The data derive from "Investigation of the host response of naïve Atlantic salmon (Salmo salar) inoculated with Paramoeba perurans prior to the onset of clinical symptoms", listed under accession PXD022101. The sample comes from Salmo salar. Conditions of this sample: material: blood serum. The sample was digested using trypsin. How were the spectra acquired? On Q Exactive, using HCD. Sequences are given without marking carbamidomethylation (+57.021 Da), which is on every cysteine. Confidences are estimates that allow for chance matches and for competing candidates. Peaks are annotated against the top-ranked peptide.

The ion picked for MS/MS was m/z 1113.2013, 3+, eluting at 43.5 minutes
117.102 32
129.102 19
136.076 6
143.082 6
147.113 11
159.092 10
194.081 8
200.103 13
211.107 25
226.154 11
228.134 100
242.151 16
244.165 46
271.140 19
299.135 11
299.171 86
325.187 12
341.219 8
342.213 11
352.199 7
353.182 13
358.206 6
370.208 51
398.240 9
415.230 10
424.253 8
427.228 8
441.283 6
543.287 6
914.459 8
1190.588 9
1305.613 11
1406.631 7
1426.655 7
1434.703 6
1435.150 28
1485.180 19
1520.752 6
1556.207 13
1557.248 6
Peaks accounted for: 129.102 (y1-H2O) | 136.076 (immonium Y) | 143.082 (int(AA)) | 147.113 (y1) | 200.103 (int(QA)) | 211.107 (b2-NH3) | 226.154 (y2-H2O) | 228.134 (b2) | 242.151 (int(LQ)) | 244.165 (y2) | 271.140 (int(QAA)) | 299.171 (b3) | 325.187 (int(AVGP)) | 342.213 (a4) | 352.199 (b4-H2O) | 353.182 (b4-NH3) | 358.206 (y3) | 370.208 (b4) | 415.230 (y4) | 543.287 (y5) | 914.459 (y8) | 1426.655 (y27-NH3++) | 1435.150 (y27++)
Putative peptide: VQAAVGPMTESLGEGQGQAAKDYIEELQGNPK + a sodium ion in place of a proton (+21.982 Da) (site open)
Certainty: 0.40